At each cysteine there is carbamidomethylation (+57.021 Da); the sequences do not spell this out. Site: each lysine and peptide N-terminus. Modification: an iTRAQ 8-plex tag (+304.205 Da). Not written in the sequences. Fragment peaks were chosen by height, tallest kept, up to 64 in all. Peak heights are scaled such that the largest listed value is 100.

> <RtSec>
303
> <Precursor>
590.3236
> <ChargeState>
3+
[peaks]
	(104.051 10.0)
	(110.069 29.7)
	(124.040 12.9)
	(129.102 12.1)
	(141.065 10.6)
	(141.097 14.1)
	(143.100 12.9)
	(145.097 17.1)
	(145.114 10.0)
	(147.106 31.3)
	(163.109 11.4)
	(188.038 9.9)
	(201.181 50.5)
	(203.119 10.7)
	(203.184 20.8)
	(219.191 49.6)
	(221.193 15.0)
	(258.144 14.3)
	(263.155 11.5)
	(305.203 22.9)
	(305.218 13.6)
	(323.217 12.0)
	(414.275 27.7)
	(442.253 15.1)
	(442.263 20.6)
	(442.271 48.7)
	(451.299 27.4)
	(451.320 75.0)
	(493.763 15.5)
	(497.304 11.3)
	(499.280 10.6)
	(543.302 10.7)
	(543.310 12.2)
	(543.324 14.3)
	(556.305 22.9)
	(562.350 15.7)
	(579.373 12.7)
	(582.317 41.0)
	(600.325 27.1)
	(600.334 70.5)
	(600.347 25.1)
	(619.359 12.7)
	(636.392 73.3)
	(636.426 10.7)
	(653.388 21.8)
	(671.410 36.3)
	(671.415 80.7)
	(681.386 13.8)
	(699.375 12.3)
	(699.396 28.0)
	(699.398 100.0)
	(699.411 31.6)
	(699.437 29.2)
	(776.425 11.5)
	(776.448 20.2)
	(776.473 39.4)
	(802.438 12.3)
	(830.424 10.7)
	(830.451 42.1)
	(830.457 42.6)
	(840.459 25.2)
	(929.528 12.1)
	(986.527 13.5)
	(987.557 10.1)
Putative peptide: HTGVMVGM(ox)GQK
ID confidence: 0.99
Molecular formula: C61[13C]14H129N21[15N]2O21S2
Share of listed intensity explained: 40%
Backbone bonds with an ion: 10 of 10
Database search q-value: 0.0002
Measured neutral mass: 1767.949 Da
Order not shown by the fragments: none
What each peak is: imm(M) at 104.051, imm(H) at 110.069, int(TGV) at 258.144, b_2-H2O^2 at 263.155, a_1 at 414.275, b_1 at 442.271, y_1 at 451.320, b_2 at 543.324, y_2-NH3 at 562.350, y_2 at 579.373, b_3 at 600.334, y_3-NH3 at 619.359, y_3 at 636.392, a_4 at 671.415, b_4-H2O at 681.386, b_4 at 699.411, b_5 at 830.451, y_5 at 840.459, b_6 at 929.528, b_7 at 986.527

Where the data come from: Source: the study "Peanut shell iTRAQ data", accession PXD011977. The specimen is from Arachis hypogaea. Sample conditions: run type: fraction series; material: shell; extract: high-pH reversed-phase peptide fraction; itraq channels: mixed treatment conditions. The protein sample was treated with trypsin for digestion. Instrument for these spectra: TripleTOF 5600.